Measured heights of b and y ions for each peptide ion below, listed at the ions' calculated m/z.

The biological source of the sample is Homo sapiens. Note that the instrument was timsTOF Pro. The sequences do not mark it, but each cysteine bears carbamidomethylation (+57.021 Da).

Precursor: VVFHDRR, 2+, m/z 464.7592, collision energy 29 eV
829.443 / 0.28 = y6
754.399 / 0.13 = b6
730.374 / 0.87 = y5
598.298 / 0.72 = b5
583.306 / 0.15 = y4
483.271 / 0.45 = b4
446.247 / 0.51 = y3
346.213 / 0.24 = b3
331.220 / 1.00 = y2

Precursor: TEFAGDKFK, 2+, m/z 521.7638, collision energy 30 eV
941.473 / 0.44 = y8
812.430 / 0.52 = y7
665.362 / 0.73 = y6
621.251 / 1.00 = b6
594.325 / 0.47 = y5
537.303 / 0.36 = y4
422.276 / 0.55 = y3
378.166 / 0.61 = b3
294.181 / 0.16 = y2
231.098 / 0.95 = b2

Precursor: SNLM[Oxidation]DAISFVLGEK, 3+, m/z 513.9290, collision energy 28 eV
848.382 / 0.41 = b8
779.430 / 0.67 = y7
692.398 / 0.45 = y6
648.266 / 0.45 = b6
577.229 / 0.54 = b5
545.329 / 0.57 = y5
446.261 / 0.73 = y4
333.177 / 1.00 = y3
315.166 / 0.67 = b3

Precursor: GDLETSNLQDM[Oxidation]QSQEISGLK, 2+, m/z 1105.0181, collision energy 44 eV
1693.806 / 0.33 = y15
1492.731 / 0.11 = y13
1379.647 / 0.51 = y12
1251.589 / 0.10 = y11
1220.510 / 0.43 = b11
1136.562 / 0.35 = y10
1073.475 / 0.11 = b10
989.526 / 0.37 = y9
958.448 / 0.31 = b9
861.468 / 0.34 = y8
830.389 / 1.00 = b8
717.305 / 0.36 = b7
646.377 / 0.11 = y6
603.262 / 0.78 = b6
517.334 / 0.91 = y5
516.230 / 0.10 = b5
415.182 / 0.35 = b4
404.250 / 0.88 = y4
260.197 / 0.66 = y2

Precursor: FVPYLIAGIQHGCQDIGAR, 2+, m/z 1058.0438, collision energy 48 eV
1699.826 / 0.10 = b15
1495.743 / 0.52 = y14
1382.659 / 0.47 = y13
1311.622 / 1.00 = y12
1254.601 / 0.48 = y11
1141.517 / 0.26 = y10
1102.630 / 0.30 = b10
1013.458 / 0.48 = y9
974.571 / 0.59 = b9
876.399 / 0.65 = y8
861.487 / 0.15 = b8
819.378 / 0.71 = y7
804.465 / 0.43 = b7
733.428 / 0.27 = b6
659.347 / 0.70 = y6
620.344 / 0.78 = b5
531.289 / 0.26 = y5
507.260 / 0.66 = b4
416.262 / 0.85 = y4
344.197 / 0.53 = b3
303.178 / 0.22 = y3
246.156 / 0.11 = y2

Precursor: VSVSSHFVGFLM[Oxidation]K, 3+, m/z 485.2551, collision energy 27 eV
994.518 / 0.44 = y8
857.459 / 1.00 = y7
744.367 / 0.45 = b7
710.391 / 0.55 = y6
677.845 / 0.99 = y12++
634.329 / 0.91 = y11++
597.299 / 0.48 = b6
584.795 / 0.67 = y10++
294.148 / 0.69 = y2

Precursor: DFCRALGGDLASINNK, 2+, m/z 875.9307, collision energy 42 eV
1263.579 / 1.00 = b12
1176.547 / 0.93 = b11
877.398 / 0.60 = b8
575.315 / 0.48 = y5
488.283 / 0.65 = y4
375.199 / 0.76 = y3
263.103 / 0.35 = b2
261.156 / 0.60 = y2

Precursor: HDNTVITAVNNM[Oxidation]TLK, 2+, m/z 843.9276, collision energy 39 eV
1434.762 / 0.04 = y13
1320.719 / 0.10 = y12
1219.672 / 0.23 = y11
1120.603 / 0.21 = y10
1065.532 / 0.16 = b10
1007.519 / 0.13 = y9
951.489 / 0.17 = b9
906.471 / 0.19 = y8
852.421 / 0.29 = b8
835.434 / 0.08 = y7
781.384 / 0.21 = b7
736.366 / 0.29 = y6
680.336 / 1.00 = b6
622.323 / 0.28 = y5
567.252 / 0.57 = b5
508.280 / 0.12 = y4
468.184 / 0.61 = b4
367.136 / 0.47 = b3
361.245 / 0.35 = y3
253.093 / 0.50 = b2

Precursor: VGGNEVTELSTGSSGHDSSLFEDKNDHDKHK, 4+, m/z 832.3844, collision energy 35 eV
1435.663 / 0.61 = y26++
1412.655 / 0.47 = y11
1386.129 / 0.41 = y25++
1271.084 / 0.26 = y23++
1214.542 / 0.29 = y22++
1171.026 / 0.43 = y21++
1120.502 / 0.46 = y20++
1087.527 / 0.23 = b11
1048.475 / 0.09 = y18++
1004.959 / 0.31 = y17++
976.448 / 1.00 = y16++
907.919 / 0.42 = y15++
899.447 / 0.52 = b9
893.422 / 0.21 = y7
850.405 / 0.54 = y14++
814.363 / 0.21 = b17++
786.363 / 0.33 = b8
763.373 / 0.40 = y12++
664.353 / 0.42 = y5
657.320 / 0.30 = b7
568.776 / 0.52 = y9++
556.273 / 0.95 = b6
527.294 / 0.34 = y4
511.262 / 0.55 = y8++
457.204 / 0.90 = b5
412.267 / 0.67 = y3
328.162 / 0.75 = b4
284.172 / 0.73 = y2

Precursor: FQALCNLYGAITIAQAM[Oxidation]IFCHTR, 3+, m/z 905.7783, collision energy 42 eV
1465.751 / 0.47 = b13
1464.709 / 0.18 = y12
1251.619 / 0.18 = b11
1250.577 / 0.37 = y10
1220.600 / 0.67 = y21++
1220.584 / 0.60 = b21++
1185.082 / 0.41 = y20++
1179.540 / 0.19 = y9
1128.540 / 0.09 = y19++
1067.498 / 0.29 = b9
1051.481 / 0.32 = y8
1048.524 / 0.64 = y18++
1010.476 / 0.08 = b8
991.503 / 0.23 = y17++
980.444 / 0.17 = y7
934.961 / 0.35 = y16++
853.429 / 0.28 = y15++
847.413 / 0.31 = b7
833.409 / 0.53 = y6
824.919 / 0.79 = y14++
789.400 / 0.57 = y13++
734.329 / 0.34 = b6
732.858 / 0.56 = y12++
720.325 / 0.49 = y5
625.792 / 0.83 = y10++
620.286 / 0.09 = b5
573.256 / 0.50 = y4
526.244 / 0.44 = y8++
490.726 / 0.65 = y7++
460.255 / 0.48 = b4
417.208 / 0.45 = y6++
413.226 / 0.62 = y3
347.171 / 0.84 = b3
276.167 / 0.36 = y2
276.134 / 1.00 = b2

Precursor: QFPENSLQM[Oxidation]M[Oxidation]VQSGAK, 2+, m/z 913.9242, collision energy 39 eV
1551.714 / 0.11 = y14
1211.576 / 0.21 = y11
1011.460 / 0.36 = y9
883.401 / 0.20 = y8
703.305 / 0.21 = b6
502.230 / 0.26 = b4
490.262 / 0.37 = y5
362.203 / 1.00 = y4
275.171 / 0.43 = y3

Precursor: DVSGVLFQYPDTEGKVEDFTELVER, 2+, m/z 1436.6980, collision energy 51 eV
1236.611 / 0.55 = y10
1009.499 / 0.93 = b9
1008.500 / 0.53 = y8
846.436 / 0.31 = b8
718.377 / 0.35 = b7
645.357 / 0.50 = y5
571.309 / 1.00 = b6
516.314 / 0.60 = y4
458.225 / 0.66 = b5
403.230 / 0.49 = y3

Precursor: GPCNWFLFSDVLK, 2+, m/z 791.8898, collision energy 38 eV
1268.667 / 0.28 = y10
1224.514 / 0.26 = b10
1154.625 / 0.28 = y9
1109.487 / 0.22 = b9
1022.455 / 0.34 = b8
968.545 / 0.36 = y8
821.477 / 0.82 = y7
708.393 / 0.55 = y6
615.234 / 0.44 = b5
561.324 / 1.00 = y5
474.292 / 0.46 = y4
429.155 / 0.63 = b4
359.265 / 0.26 = y3
315.112 / 0.47 = b3
260.197 / 0.24 = y2